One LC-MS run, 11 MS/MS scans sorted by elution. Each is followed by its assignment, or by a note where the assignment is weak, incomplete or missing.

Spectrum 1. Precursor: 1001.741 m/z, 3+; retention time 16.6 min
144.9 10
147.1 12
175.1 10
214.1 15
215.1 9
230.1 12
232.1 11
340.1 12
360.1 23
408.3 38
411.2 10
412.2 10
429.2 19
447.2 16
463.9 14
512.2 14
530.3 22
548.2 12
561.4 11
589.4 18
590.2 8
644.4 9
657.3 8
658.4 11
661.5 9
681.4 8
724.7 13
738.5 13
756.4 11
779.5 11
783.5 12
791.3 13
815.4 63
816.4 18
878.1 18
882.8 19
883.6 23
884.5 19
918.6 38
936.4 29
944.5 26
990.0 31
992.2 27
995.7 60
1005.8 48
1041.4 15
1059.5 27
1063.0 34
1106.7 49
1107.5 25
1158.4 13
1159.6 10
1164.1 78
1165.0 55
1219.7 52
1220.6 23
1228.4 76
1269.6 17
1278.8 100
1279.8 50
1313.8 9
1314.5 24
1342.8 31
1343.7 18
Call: GSSSGATQDSDSSATCSADEVDEPEGGDKGR picked at isotope +1
Probability correct: 0.99
Mods: none; Share of listed intensity explained: 62%; Bonds covered: 18 of 30; From protein: Nuclear receptor corepressor 2 (Ncor2, Q9WU42); Organism: Mus musculus; Order not shown by the fragments: G1-S2, G5-A6, T15-D19, P24-E25, G26-D28, K29-G30
Explained peaks:
144.9 10 b2
147.1 12 n/a
175.1 10 y1
214.1 15 y2-H2O or b3-H2O
215.1 9 n/a
230.1 12 n/a
232.1 11 y2 or b3
340.1 12 n/a
360.1 23 y3
408.3 38 y8 2+
411.2 10 n/a
412.2 10 n/a
429.2 19 b6-H2O
447.2 16 b6
463.9 14 n/a
512.2 14 n/a
530.3 22 b7-H2O or y10 2+
548.2 12 b7
561.4 11 n/a
589.4 18 y6
590.2 8 n/a
644.4 9 y12 2+
657.3 8 n/a
658.4 11 n/a
661.5 9 b15-H2O 2+
681.4 8 n/a
724.7 13 n/a
738.5 13 n/a
756.4 11 b17-H2O 2+
779.5 11 n/a
783.5 12 n/a
791.3 13 b9
815.4 63 y8
816.4 18 y8 M+1
878.1 18 n/a
882.8 19 y17 2+
883.6 23 n/a
884.5 19 n/a
918.6 38 y18 2+
936.4 29 n/a
944.5 26 y9
990.0 31 n/a
992.2 27 n/a
995.7 60 p-H2O 3+
1005.8 48 y20 2+
1041.4 15 y10-H2O
1059.5 27 y10
1063.0 34 y21 2+
1106.7 49 y22 2+
1107.5 25 n/a
1158.4 13 y11
1159.6 10 y11 M+1
1164.1 78 y23 2+
1165.0 55 n/a
1219.7 52 n/a
1220.6 23 n/a
1228.4 76 y24 2+
1269.6 17 y12-H2O or y25-H2O 2+
1278.8 100 y25 2+
1279.8 50 n/a
1313.8 9 n/a
1314.5 24 n/a
1342.8 31 y27 2+
1343.7 18 n/a

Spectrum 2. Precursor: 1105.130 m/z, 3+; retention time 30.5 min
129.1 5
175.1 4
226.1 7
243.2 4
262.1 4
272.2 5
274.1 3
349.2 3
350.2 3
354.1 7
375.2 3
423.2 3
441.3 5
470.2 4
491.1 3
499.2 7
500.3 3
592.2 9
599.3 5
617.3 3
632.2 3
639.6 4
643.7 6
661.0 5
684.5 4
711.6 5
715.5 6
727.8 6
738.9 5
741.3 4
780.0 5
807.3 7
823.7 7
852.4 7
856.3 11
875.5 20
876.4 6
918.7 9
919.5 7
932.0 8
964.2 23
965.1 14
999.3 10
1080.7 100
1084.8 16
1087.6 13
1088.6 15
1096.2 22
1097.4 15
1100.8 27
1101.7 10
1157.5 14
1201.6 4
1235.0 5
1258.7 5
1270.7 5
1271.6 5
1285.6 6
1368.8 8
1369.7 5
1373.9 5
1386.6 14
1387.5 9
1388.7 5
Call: SMANEANHEETATPQQSSELASM(ox)EMNESSR picked at isotope +1
Probability correct: 0.60
Close rivals: SMANEANHEETATPQQSSELASMEM(ox)NESSR picked at isotope +1 (0.25)
Localization is not certain.
From protein: Nuclear receptor corepressor 2 (Ncor2, Q9WU42); Organism: Mus musculus
Explained peaks, assuming the first:
129.1 5 n/a
175.1 4 y1
226.1 7 n/a
243.2 4 n/a
262.1 4 n/a
272.2 5 b3-H2O
274.1 3 n/a
349.2 3 y3
350.2 3 n/a
354.1 7 n/a
375.2 3 n/a
423.2 3 n/a
441.3 5 n/a
470.2 4 n/a
491.1 3 n/a
499.2 7 n/a
500.3 3 n/a
592.2 9 y5
599.3 5 n/a
617.3 3 n/a
632.2 3 n/a
639.6 4 n/a
643.7 6 n/a
661.0 5 n/a
684.5 4 n/a
711.6 5 n/a
715.5 6 n/a
727.8 6 n/a
738.9 5 n/a
741.3 4 n/a
780.0 5 n/a
807.3 7 n/a
823.7 7 n/a
852.4 7 y7
856.3 11 n/a
875.5 20 n/a
876.4 6 n/a
918.7 9 n/a
919.5 7 n/a
932.0 8 n/a
964.2 23 y17 2+
965.1 14 n/a
999.3 10 y8
1080.7 100 n/a
1084.8 16 n/a
1087.6 13 n/a
1088.6 15 n/a
1096.2 22 n/a
1097.4 15 n/a
1100.8 27 y20 2+
1101.7 10 n/a
1157.5 14 y10
1201.6 4 n/a
1235.0 5 n/a
1258.7 5 n/a
1270.7 5 y11
1271.6 5 n/a
1285.6 6 b12
1368.8 8 n/a
1369.7 5 n/a
1373.9 5 n/a
1386.6 14 b13
1387.5 9 b13 M+1
1388.7 5 n/a

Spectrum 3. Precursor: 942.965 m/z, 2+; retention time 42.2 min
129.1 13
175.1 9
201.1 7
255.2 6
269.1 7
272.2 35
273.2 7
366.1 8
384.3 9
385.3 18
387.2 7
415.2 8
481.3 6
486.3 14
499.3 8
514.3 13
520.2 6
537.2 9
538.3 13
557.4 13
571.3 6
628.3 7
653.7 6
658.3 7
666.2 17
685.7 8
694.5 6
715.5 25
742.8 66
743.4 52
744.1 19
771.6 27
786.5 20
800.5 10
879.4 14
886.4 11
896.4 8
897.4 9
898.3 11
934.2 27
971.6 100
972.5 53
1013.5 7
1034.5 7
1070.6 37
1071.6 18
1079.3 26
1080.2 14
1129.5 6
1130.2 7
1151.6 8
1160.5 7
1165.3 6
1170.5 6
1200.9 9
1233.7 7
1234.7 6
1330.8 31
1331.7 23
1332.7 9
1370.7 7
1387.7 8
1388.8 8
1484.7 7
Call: NGN(deam)GGPGPYVGQAGTATLPR
Probability correct: 0.60
Close rivals: N(deam)GNGGPGPYVGQAGTATLPR (0.35)
Localization is not certain.
Explained peaks, assuming the first:
129.1 13 n/a
175.1 9 y1
201.1 7 n/a
255.2 6 y2-NH3
269.1 7 b3-H2O
272.2 35 y2
273.2 7 n/a
366.1 8 n/a
384.3 9 b5-NH3
385.3 18 y3
387.2 7 n/a
415.2 8 n/a
481.3 6 b6-NH3
486.3 14 y4 or y10 2+
499.3 8 n/a
514.3 13 n/a
520.2 6 n/a
537.2 9 b7-H2O
538.3 13 b7-NH3
557.4 13 y5
571.3 6 n/a
628.3 7 n/a
653.7 6 n/a
658.3 7 n/a
666.2 17 y13 2+
685.7 8 n/a
694.5 6 y14 2+
715.5 25 y7
742.8 66 y15 2+
743.4 52 n/a
744.1 19 n/a
771.6 27 y16 2+
786.5 20 y8
800.5 10 n/a
879.4 14 n/a
886.4 11 n/a
896.4 8 b10-H2O
897.4 9 b10-NH3
898.3 11 n/a
934.2 27 p-H2O 2+
971.6 100 y10
972.5 53 y10 M+1
1013.5 7 n/a
1034.5 7 n/a
1070.6 37 y11
1071.6 18 y11 M+1
1079.3 26 n/a
1080.2 14 n/a
1129.5 6 n/a
1130.2 7 n/a
1151.6 8 n/a
1160.5 7 n/a
1165.3 6 n/a
1170.5 6 b13
1200.9 9 n/a
1233.7 7 y12
1234.7 6 y12 M+1
1330.8 31 y13
1331.7 23 y13 M+1
1332.7 9 n/a
1370.7 7 y14-NH3
1387.7 8 y14
1388.8 8 y14 M+1
1484.7 7 y15

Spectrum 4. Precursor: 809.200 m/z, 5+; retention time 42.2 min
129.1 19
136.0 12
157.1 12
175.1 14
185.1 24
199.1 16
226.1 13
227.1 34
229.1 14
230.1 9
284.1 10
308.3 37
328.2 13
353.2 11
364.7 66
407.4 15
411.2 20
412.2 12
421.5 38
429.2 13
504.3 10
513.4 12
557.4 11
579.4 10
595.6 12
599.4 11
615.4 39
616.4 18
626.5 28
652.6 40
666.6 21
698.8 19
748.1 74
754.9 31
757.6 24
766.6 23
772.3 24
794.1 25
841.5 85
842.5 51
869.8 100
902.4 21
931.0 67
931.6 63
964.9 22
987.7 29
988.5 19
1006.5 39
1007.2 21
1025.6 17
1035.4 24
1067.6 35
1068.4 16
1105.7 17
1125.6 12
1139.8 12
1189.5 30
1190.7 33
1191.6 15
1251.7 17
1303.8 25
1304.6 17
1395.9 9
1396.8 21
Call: RSFSHLLPSPEPSPEGSYVGQHSQGLGGHYADSYLKR picked at isotope +1
Probability correct: 0.90
Mods: none; Share of listed intensity explained: 53%; Bonds covered: 12 of 36; Order not shown by the fragments: R1-H5, P10-E11, P12-S13, P14-E15, G16-V19, G20-D32, Y34-K36
Explained peaks:
129.1 19 a1
136.0 12 immonium Y
157.1 12 y1-H2O
175.1 14 y1
185.1 24 n/a
199.1 16 n/a
226.1 13 b2-H2O
227.1 34 b2-NH3
229.1 14 n/a
230.1 9 n/a
284.1 10 n/a
308.3 37 b5 2+
328.2 13 n/a
353.2 11 n/a
364.7 66 b6 2+
407.4 15 n/a
411.2 20 n/a
412.2 12 n/a
421.5 38 b7 2+
429.2 13 n/a
504.3 10 n/a
513.4 12 b9 2+
557.4 11 n/a
579.4 10 y4
595.6 12 n/a
599.4 11 n/a
615.4 39 b5
616.4 18 b5 M+1
626.5 28 b11 2+
652.6 40 n/a
666.6 21 y5
698.8 19 n/a
748.1 74 n/a
754.9 31 n/a
757.6 24 n/a
766.6 23 n/a
772.3 24 n/a
794.1 25 n/a
841.5 85 b7
842.5 51 b7 M+1
869.8 100 y24 3+
902.4 21 n/a
931.0 67 y26 3+
931.6 63 n/a
964.9 22 n/a
987.7 29 y18 2+
988.5 19 n/a
1006.5 39 y28 3+
1007.2 21 n/a
1025.6 17 b9
1035.4 24 y29 3+
1067.6 35 y30 3+
1068.4 16 n/a
1105.7 17 n/a
1125.6 12 n/a
1139.8 12 n/a
1189.5 30 n/a
1190.7 33 y22 2+
1191.6 15 n/a
1251.7 17 b11
1303.8 25 n/a
1304.6 17 n/a
1395.9 9 y26 2+
1396.8 21 n/a

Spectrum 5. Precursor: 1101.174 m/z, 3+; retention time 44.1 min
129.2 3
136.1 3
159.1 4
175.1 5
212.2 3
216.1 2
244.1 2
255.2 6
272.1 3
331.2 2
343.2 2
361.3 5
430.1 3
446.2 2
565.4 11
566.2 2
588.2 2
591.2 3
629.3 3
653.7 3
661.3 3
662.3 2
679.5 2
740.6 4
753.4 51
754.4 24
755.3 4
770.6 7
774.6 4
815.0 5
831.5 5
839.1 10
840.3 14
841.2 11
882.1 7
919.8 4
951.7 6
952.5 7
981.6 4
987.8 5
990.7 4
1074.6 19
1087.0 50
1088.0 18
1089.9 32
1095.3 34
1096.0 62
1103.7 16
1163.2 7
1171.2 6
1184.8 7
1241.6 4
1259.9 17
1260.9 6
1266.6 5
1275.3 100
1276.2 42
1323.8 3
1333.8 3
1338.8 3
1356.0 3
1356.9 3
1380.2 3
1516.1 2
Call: GFRGGYDGYRPSFSNTPNSGYSQSQFTAPR
Probability correct: 0.90
Mods: none; Share of listed intensity explained: 46%; Bonds covered: 8 of 29; From protein: Caprin-1 (Caprin1, Q60865); Organism: Mus musculus; Order not shown by the fragments: G1-R3, G4-D7, G8-R10, P11-T16, P17-S19, G20-Q25, F26-A28
Explained peaks:
129.2 3 n/a
136.1 3 immonium Y
159.1 4 n/a
175.1 5 y1
212.2 3 n/a
216.1 2 n/a
244.1 2 n/a
255.2 6 y2-NH3
272.1 3 y2
331.2 2 n/a
343.2 2 n/a
361.3 5 b3
430.1 3 n/a
446.2 2 n/a
565.4 11 b10 2+
566.2 2 n/a
588.2 2 n/a
591.2 3 y5
629.3 3 n/a
653.7 3 n/a
661.3 3 n/a
662.3 2 n/a
679.5 2 n/a
740.6 4 n/a
753.4 51 b7
754.4 24 b7 M+1
755.3 4 n/a
770.6 7 y14 2+
774.6 4 n/a
815.0 5 n/a
831.5 5 n/a
839.1 10 n/a
840.3 14 n/a
841.2 11 n/a
882.1 7 b16 2+
919.8 4 n/a
951.7 6 n/a
952.5 7 n/a
981.6 4 n/a
987.8 5 n/a
990.7 4 n/a
1074.6 19 n/a
1087.0 50 y20 2+
1088.0 18 n/a
1089.9 32 n/a
1095.3 34 p-H2O 3+
1096.0 62 n/a
1103.7 16 n/a
1163.2 7 n/a
1171.2 6 n/a
1184.8 7 n/a
1241.6 4 y11
1259.9 17 n/a
1260.9 6 n/a
1266.6 5 n/a
1275.3 100 y23 2+
1276.2 42 n/a
1323.8 3 n/a
1333.8 3 n/a
1338.8 3 n/a
1356.0 3 b25 2+
1356.9 3 n/a
1380.2 3 n/a
1516.1 2 n/a

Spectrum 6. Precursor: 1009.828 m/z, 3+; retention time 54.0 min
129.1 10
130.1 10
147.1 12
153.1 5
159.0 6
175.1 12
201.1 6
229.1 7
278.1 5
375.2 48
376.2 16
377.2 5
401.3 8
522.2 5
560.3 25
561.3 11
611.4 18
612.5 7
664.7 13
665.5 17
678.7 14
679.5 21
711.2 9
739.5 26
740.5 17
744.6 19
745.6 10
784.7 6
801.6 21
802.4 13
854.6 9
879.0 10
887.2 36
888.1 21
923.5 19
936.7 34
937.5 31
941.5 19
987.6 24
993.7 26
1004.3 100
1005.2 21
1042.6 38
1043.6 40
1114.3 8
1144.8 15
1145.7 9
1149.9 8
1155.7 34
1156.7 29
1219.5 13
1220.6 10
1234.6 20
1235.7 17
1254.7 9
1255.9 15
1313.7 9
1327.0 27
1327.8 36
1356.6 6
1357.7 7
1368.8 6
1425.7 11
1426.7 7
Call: CLDGQPM(ox)KCNLHMNGNVITSDQPILLR picked at isotope +1
Probability correct: 0.85
Close rivals: CLDGQPM(ox)KCNLHMN(deam)GNVITSDQPILLR (0.10)
A deamidated peptide is hard to tell from a heavier isotope of the unmodified one.
Mods: oxidation on M7; Share of listed intensity explained: 42%; Bonds covered: 15 of 26; From protein: Polymerase delta-interacting protein 3 (Poldip3, Q8BG81); Organism: Mus musculus; Order not shown by the fragments: C1-Q5, P6-L11, P23-I24
Explained peaks, assuming the first:
129.1 10 n/a
130.1 10 n/a
147.1 12 n/a
153.1 5 n/a
159.0 6 n/a
175.1 12 y1
201.1 6 y3 2+
229.1 7 n/a
278.1 5 n/a
375.2 48 n/a
376.2 16 n/a
377.2 5 n/a
401.3 8 y3
522.2 5 n/a
560.3 25 n/a
561.3 11 n/a
611.4 18 y5
612.5 7 y5 M+1
664.7 13 n/a
665.5 17 n/a
678.7 14 n/a
679.5 21 n/a
711.2 9 n/a
739.5 26 y6
740.5 17 n/a
744.6 19 b13 2+
745.6 10 n/a
784.7 6 n/a
801.6 21 b14 2+
802.4 13 n/a
854.6 9 y7
879.0 10 n/a
887.2 36 b16 2+
888.1 21 n/a
923.5 19 y8-H2O
936.7 34 b17 2+
937.5 31 n/a
941.5 19 y8
987.6 24 n/a
993.7 26 n/a
1004.3 100 n/a
1005.2 21 n/a
1042.6 38 y9
1043.6 40 b19 2+
1114.3 8 n/a
1144.8 15 b21 2+
1145.7 9 n/a
1149.9 8 n/a
1155.7 34 y10
1156.7 29 y10 M+1
1219.5 13 b11
1220.6 10 b11 M+1
1234.6 20 n/a
1235.7 17 n/a
1254.7 9 y11
1255.9 15 y22 2+
1313.7 9 b24 2+
1327.0 27 n/a
1327.8 36 n/a
1356.6 6 b12
1357.7 7 b12 M+1
1368.8 6 y12
1425.7 11 y13
1426.7 7 n/a

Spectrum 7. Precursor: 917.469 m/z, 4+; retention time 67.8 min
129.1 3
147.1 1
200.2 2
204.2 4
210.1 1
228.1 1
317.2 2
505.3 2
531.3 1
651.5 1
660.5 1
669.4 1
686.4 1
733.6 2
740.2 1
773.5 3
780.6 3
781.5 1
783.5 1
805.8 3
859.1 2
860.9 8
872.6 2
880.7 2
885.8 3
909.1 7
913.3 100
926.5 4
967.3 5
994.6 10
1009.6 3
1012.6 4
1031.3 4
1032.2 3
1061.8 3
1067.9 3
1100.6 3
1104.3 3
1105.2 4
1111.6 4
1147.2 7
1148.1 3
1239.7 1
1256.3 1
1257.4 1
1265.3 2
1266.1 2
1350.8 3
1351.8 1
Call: QVKESNPALGIDCLHKGSNDMQYQHVIETLIGK picked at isotope +1
Probability correct: 0.95
Mods: none; Share of listed intensity explained: 19%; Bonds covered: 10 of 32; From protein: T-complex protein 1 subunit epsilon (Cct5, P80316); Organism: Mus musculus; Order not shown by the fragments: Q1-K3, E4-N6, P7-L14, G17-D20, M21-Q24, I27-I31, G32-K33
Explained peaks:
129.1 3 y1-H2O
147.1 1 n/a
200.2 2 a2
204.2 4 y2
210.1 1 n/a
228.1 1 n/a
317.2 2 n/a
505.3 2 n/a
531.3 1 n/a
651.5 1 n/a
660.5 1 n/a
669.4 1 n/a
686.4 1 n/a
733.6 2 y19 3+
740.2 1 n/a
773.5 3 y7
780.6 3 y13 2+
781.5 1 n/a
783.5 1 n/a
805.8 3 n/a
859.1 2 n/a
860.9 8 n/a
872.6 2 y8
880.7 2 n/a
885.8 3 n/a
909.1 7 n/a
913.3 100 n/a
926.5 4 n/a
967.3 5 y17 2+
994.6 10 y27 3+
1009.6 3 y9
1012.6 4 n/a
1031.3 4 y18 2+
1032.2 3 n/a
1061.8 3 n/a
1067.9 3 n/a
1100.6 3 n/a
1104.3 3 y30 3+
1105.2 4 n/a
1111.6 4 n/a
1147.2 7 n/a
1148.1 3 n/a
1239.7 1 n/a
1256.3 1 n/a
1257.4 1 n/a
1265.3 2 n/a
1266.1 2 n/a
1350.8 3 n/a
1351.8 1 n/a

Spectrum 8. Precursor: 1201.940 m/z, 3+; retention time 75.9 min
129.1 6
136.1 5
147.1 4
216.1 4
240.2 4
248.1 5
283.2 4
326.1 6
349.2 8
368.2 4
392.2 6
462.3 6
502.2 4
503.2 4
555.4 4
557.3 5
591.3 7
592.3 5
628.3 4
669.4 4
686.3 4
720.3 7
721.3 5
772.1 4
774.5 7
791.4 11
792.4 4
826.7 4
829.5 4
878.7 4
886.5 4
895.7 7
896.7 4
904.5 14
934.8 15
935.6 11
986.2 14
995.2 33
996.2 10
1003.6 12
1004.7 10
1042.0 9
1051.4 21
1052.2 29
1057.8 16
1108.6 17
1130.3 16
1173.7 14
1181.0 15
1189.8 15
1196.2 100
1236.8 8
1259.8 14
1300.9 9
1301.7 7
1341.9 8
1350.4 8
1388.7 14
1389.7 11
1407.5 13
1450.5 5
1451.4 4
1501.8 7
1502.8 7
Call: NTQGTTTSSHTSASADIEKAILEQQVLAEELTTK picked at isotope +1
Probability correct: 0.90
Mods: none; Share of listed intensity explained: 42%; Bonds covered: 17 of 33; From protein: Microtubule-actin cross-linking factor 1, isoforms 1/2/3/4 (Macf1, Q9QXZ0); Organism: Mus musculus; Order not shown by the fragments: N1-T2, Q3-T5, S8-E18, K19-A20, L27-A28
Explained peaks:
129.1 6 y1-H2O
136.1 5 n/a
147.1 4 y1
216.1 4 b2
240.2 4 n/a
248.1 5 y2
283.2 4 n/a
326.1 6 b3-H2O
349.2 8 y3
368.2 4 n/a
392.2 6 n/a
462.3 6 y4
502.2 4 b5
503.2 4 n/a
555.4 4 n/a
557.3 5 n/a
591.3 7 y5
592.3 5 n/a
628.3 4 n/a
669.4 4 n/a
686.3 4 n/a
720.3 7 y6
721.3 5 n/a
772.1 4 n/a
774.5 7 n/a
791.4 11 y7 or b8
792.4 4 n/a
826.7 4 n/a
829.5 4 n/a
878.7 4 n/a
886.5 4 n/a
895.7 7 b18 2+
896.7 4 n/a
904.5 14 y8
934.8 15 n/a
935.6 11 n/a
986.2 14 b20-H2O 2+
995.2 33 b20 2+
996.2 10 n/a
1003.6 12 y9
1004.7 10 y9 M+1
1042.0 9 n/a
1051.4 21 b21 2+
1052.2 29 n/a
1057.8 16 n/a
1108.6 17 n/a
1130.3 16 y32 3+
1173.7 14 n/a
1181.0 15 n/a
1189.8 15 n/a
1196.2 100 n/a
1236.8 8 b24 2+
1259.8 14 y11
1300.9 9 b25 2+
1301.7 7 n/a
1341.9 8 n/a
1350.4 8 b26 2+
1388.7 14 y12
1389.7 11 y12 M+1
1407.5 13 n/a
1450.5 5 y27 2+
1451.4 4 n/a
1501.8 7 y13
1502.8 7 y13 M+1

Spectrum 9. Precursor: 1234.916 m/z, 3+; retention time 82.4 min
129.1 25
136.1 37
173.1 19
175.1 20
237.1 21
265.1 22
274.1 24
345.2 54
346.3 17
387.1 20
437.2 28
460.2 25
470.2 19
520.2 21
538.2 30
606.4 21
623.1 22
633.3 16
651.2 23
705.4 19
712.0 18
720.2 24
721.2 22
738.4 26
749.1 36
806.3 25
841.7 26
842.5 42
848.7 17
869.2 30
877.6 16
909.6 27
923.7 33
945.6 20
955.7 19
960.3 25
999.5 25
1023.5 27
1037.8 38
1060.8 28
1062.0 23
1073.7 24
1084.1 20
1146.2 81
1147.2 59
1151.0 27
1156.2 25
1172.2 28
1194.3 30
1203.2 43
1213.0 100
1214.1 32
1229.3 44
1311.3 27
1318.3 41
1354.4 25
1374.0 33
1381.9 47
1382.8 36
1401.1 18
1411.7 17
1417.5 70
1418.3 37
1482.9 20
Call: YTGDTISMAQTQ(deam)LFAWEAYDKGSEVHLQADPTK
Probability correct: 0.70
Close rivals: YTGDTISMAQ(deam)TQLFAWEAYDKGSEVHLQADPTK (0.10)
Localization is not certain.
Explained peaks, assuming the first:
129.1 25 y1-H2O
136.1 37 immonium Y
173.1 19 y3 2+
175.1 20 n/a
237.1 21 a2
265.1 22 b2
274.1 24 n/a
345.2 54 y3
346.3 17 n/a
387.1 20 n/a
437.2 28 b4
460.2 25 y4
470.2 19 n/a
520.2 21 b5-H2O
538.2 30 b5
606.4 21 n/a
623.1 22 n/a
633.3 16 b6-H2O
651.2 23 b6
705.4 19 y13 2+
712.0 18 n/a
720.2 24 b7-H2O
721.2 22 n/a
738.4 26 b7
749.1 36 n/a
806.3 25 n/a
841.7 26 n/a
842.5 42 n/a
848.7 17 n/a
869.2 30 b8
877.6 16 n/a
909.6 27 y8
923.7 33 n/a
945.6 20 y25 3+
955.7 19 n/a
960.3 25 n/a
999.5 25 b18-H2O 2+
1023.5 27 n/a
1037.8 38 y18 2+
1060.8 28 n/a
1062.0 23 n/a
1073.7 24 n/a
1084.1 20 n/a
1146.2 81 n/a
1147.2 59 n/a
1151.0 27 n/a
1156.2 25 n/a
1172.2 28 n/a
1194.3 30 n/a
1203.2 43 y21 2+
1213.0 100 n/a
1214.1 32 n/a
1229.3 44 p-H2O 3+
1311.3 27 n/a
1318.3 41 y23 2+
1354.4 25 n/a
1374.0 33 n/a
1381.9 47 y24 2+
1382.8 36 n/a
1401.1 18 n/a
1411.7 17 b13
1417.5 70 y25 2+
1418.3 37 n/a
1482.9 20 n/a

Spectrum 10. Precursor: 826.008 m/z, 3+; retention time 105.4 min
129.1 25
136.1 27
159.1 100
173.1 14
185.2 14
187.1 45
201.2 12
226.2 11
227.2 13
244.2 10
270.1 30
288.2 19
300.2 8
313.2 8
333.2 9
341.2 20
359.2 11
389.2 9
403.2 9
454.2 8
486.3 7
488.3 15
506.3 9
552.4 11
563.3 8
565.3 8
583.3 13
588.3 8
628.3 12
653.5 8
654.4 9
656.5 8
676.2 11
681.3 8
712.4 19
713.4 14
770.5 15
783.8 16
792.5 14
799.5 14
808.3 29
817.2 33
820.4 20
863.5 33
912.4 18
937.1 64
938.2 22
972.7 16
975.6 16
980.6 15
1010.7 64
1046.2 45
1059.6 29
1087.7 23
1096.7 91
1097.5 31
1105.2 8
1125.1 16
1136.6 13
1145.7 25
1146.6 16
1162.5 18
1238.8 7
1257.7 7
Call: SVTAFFNWLREAEDEES(ph)DHN
Probability correct: 0.80
Explained peaks:
129.1 25 n/a
136.1 27 n/a
159.1 100 immonium W
173.1 14 n/a
185.2 14 n/a
187.1 45 b2
201.2 12 n/a
226.2 11 n/a
227.2 13 n/a
244.2 10 n/a
270.1 30 y2
288.2 19 b3
300.2 8 n/a
313.2 8 n/a
333.2 9 n/a
341.2 20 b4-H2O or y5 2+
359.2 11 b4
389.2 9 n/a
403.2 9 n/a
454.2 8 y4-H3PO4
486.3 7 n/a
488.3 15 b5-H2O
506.3 9 b5
552.4 11 n/a
563.3 8 y9 2+
565.3 8 n/a
583.3 13 y5-H3PO4
588.3 8 n/a
628.3 12 n/a
653.5 8 b6
654.4 9 n/a
656.5 8 n/a
676.2 11 n/a
681.3 8 y5
712.4 19 y6-H3PO4 or b12 2+
713.4 14 n/a
770.5 15 n/a
783.8 16 n/a
792.5 14 n/a
799.5 14 n/a
808.3 29 n/a
817.2 33 n/a
820.4 20 p-H2O 3+
863.5 33 y14-H3PO4 2+
912.4 18 y14 2+
937.1 64 y15-H3PO4 2+
938.2 22 n/a
972.7 16 n/a
975.6 16 n/a
980.6 15 n/a
1010.7 64 y16-H3PO4 2+
1046.2 45 y17-H3PO4 2+ or b17 2+
1059.6 29 y16 2+
1087.7 23 n/a
1096.7 91 y18-H3PO4 2+
1097.5 31 n/a
1105.2 8 n/a
1125.1 16 n/a
1136.6 13 y18-H2O 2+
1145.7 25 y18 2+
1146.6 16 n/a
1162.5 18 n/a
1238.8 7 n/a
1257.7 7 n/a

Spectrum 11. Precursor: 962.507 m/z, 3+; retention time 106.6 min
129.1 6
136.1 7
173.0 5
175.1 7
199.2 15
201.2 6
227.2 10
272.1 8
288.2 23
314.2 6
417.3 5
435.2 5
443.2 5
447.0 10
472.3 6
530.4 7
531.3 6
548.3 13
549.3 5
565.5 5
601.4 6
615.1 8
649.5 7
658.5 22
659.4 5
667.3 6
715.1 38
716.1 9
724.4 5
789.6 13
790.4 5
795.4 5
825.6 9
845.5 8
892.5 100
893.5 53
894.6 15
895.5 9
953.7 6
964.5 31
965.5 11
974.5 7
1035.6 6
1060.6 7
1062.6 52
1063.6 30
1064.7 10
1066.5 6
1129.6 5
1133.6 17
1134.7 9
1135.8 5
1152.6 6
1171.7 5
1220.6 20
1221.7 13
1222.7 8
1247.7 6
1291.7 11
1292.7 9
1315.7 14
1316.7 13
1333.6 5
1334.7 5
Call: LISFSPTVNTSVSIM(ox)ASAVAPTYAGDLR picked at isotope +1
Probability correct: 0.85
Mods: oxidation on M15; Share of listed intensity explained: 65%; Bonds covered: 14 of 27; From protein: Supervillin (Svil, Q8K4L3); Organism: Mus musculus; Order not shown by the fragments: F4-S5, P6-V8, N9-T10, S11-S13, I14-M15, V19-A20, T22-D26
Explained peaks:
129.1 6 n/a
136.1 7 immonium Y
173.0 5 n/a
175.1 7 y1
199.2 15 a2
201.2 6 n/a
227.2 10 b2
272.1 8 n/a
288.2 23 y2
314.2 6 b3
417.3 5 n/a
435.2 5 n/a
443.2 5 n/a
447.0 10 y8 2+
472.3 6 n/a
530.4 7 b5-H2O
531.3 6 n/a
548.3 13 b5
549.3 5 b5 M+1
565.5 5 n/a
601.4 6 n/a
615.1 8 n/a
649.5 7 n/a
658.5 22 n/a
659.4 5 n/a
667.3 6 n/a
715.1 38 b14-H2O 2+
716.1 9 n/a
724.4 5 n/a
789.6 13 n/a
790.4 5 n/a
795.4 5 y7
825.6 9 n/a
845.5 8 b8
892.5 100 y8
893.5 53 y8 M+1
894.6 15 n/a
895.5 9 n/a
953.7 6 n/a
964.5 31 n/a
965.5 11 n/a
974.5 7 n/a
1035.6 6 n/a
1060.6 7 b10
1062.6 52 y10
1063.6 30 y10 M+1
1064.7 10 n/a
1066.5 6 n/a
1129.6 5 b11-H2O
1133.6 17 y11
1134.7 9 y11 M+1
1135.8 5 n/a
1152.6 6 n/a
1171.7 5 n/a
1220.6 20 y12
1221.7 13 y12 M+1
1222.7 8 n/a
1247.7 6 n/a
1291.7 11 y13
1292.7 9 y13 M+1
1315.7 14 b13-H2O
1316.7 13 b13-H2O M+1
1333.6 5 b13
1334.7 5 b13 M+1

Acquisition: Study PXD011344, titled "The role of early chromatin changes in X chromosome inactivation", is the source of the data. Source species: Mus musculus. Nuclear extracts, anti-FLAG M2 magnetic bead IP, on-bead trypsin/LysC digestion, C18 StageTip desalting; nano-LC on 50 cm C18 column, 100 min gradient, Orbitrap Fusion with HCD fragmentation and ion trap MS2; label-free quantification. The sample: strain: TX1072 female embryonic stem cell line or derived clone; material: embryonic stem cell nuclear extract; extract: anti-FLAG immunoprecipitation, on-bead digest. Enzyme used for proteolysis: trypsin. For these measurements the instrument was Orbitrap Fusion and fragmentation was done by HCD. Fragment masses are of low resolution, good to about 0.5 m/z.